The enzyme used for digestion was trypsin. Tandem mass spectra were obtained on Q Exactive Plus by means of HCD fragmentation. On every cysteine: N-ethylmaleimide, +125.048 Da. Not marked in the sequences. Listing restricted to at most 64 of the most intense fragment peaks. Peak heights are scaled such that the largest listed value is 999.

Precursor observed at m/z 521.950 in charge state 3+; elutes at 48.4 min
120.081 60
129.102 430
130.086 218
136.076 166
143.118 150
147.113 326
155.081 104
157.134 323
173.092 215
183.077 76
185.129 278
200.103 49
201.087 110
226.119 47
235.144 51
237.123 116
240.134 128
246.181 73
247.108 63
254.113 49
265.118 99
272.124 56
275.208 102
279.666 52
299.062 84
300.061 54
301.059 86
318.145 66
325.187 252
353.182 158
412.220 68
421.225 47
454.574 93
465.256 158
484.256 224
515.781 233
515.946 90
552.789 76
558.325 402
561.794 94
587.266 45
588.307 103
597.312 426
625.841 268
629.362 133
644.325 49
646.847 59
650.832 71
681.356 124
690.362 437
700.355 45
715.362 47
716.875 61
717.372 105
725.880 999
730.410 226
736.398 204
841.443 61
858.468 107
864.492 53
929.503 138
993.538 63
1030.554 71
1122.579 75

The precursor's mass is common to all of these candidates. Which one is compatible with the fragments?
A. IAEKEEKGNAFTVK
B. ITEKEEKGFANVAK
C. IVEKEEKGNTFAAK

IAEKEEKGNAFTVK, option A. The matched b and y ions number 12 for A, 4 for B and 2 for C.

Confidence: firm, 99%
Fragment annotation: y13^2 = 725.880 | y12^2 = 690.362 | y1-H2O = 129.102 | y1 = 147.113 | a2 = 157.134 | b2 = 185.129 | y11^2 = 625.841 | y13^3 = 484.256 | y1-NH3 = 130.086 | y7 = 736.398 | y12-H2O^2 = 681.356 | y13-NH3^2 = 717.372 | y10^2 = 561.794 | prec-H2O^3 = 515.946 | y10-H2O^2 = 552.789 | y10 = 1122.579 | y2 = 246.181 | b12-H2O^2 = 650.832 | y9 = 993.538 | y13-H2O^2 = 716.875 | Imm-F = 120.081 | y8 = 864.492 | b6 = 700.355
Probable second peptide in the scan: EAAVYTAQTAPGEKK (3+), giving b2 = 201.087 | b3 = 272.124 | y2 = 275.208 | y5 = 558.325 | y6 = 629.362 | y7 = 730.410 | y8 = 858.468 | y9 = 929.503 | y10 = 1030.554